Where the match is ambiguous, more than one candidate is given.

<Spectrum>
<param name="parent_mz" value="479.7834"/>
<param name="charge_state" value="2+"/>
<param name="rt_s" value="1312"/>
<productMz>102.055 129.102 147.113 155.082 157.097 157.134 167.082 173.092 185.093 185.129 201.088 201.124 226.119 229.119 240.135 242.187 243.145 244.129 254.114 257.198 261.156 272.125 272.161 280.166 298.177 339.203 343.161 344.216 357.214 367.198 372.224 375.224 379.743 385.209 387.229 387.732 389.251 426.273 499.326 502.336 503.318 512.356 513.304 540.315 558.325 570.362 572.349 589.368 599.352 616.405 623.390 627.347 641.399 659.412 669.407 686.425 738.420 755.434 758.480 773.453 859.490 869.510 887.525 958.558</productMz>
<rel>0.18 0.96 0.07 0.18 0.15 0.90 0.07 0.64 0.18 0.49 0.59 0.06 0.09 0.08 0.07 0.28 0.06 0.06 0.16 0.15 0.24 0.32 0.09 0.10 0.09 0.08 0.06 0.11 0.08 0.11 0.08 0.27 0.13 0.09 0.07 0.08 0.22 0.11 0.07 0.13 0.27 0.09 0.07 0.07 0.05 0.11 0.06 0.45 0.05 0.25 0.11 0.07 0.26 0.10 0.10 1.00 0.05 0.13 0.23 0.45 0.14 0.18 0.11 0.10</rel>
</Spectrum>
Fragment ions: 375.224 = y3 +KEV | 503.318 = y4 +K | 616.405 = y5 +L | 758.480 = y7 +AA | 379.743 = y7^2 | 887.525 = y8 +E | 201.088 = b2 +AE | 272.125 = b3 +A | 343.161 = b4 +A | 229.119 = y2-H2O | 357.214 = y3-H2O | 869.510 = y8-H2O | 254.114 = b3-H2O | 173.092 = a2 | 244.129 = a3 | 958.558 = parent | 385.209 = internal EAAL | 499.326 = internal LKKE | 102.055 = immonium E
Assignment: AEAALKKEV
Confidence: 99%
Modified residues: none; Monoisotopic mass: 957.5495 Da; Matched intensity: 31%; Bond coverage: 6 of 8; From protein: THUMP domain-containing protein 1 (THUMPD1, Q9NXG2); Taxon: Homo sapiens; Precursor neutral mass: 957.552 Da; Order not fixed by the main ion series: K7-V9
Probably co-isolated: ALSPSLKNK (2+, m/z 479.29): 147.113 = y1 | 185.129 = b2 | 261.156 = y2 | 272.161 = b3 | 389.251 = y3 | 502.336 = y4 | 589.368 = y5 | 686.425 = y6 | 773.453 = y7

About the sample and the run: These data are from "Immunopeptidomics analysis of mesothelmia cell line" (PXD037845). Sample species: Homo sapiens. Measurement was carried out with no protease digestion. Tandem mass spectra were obtained on Orbitrap Fusion.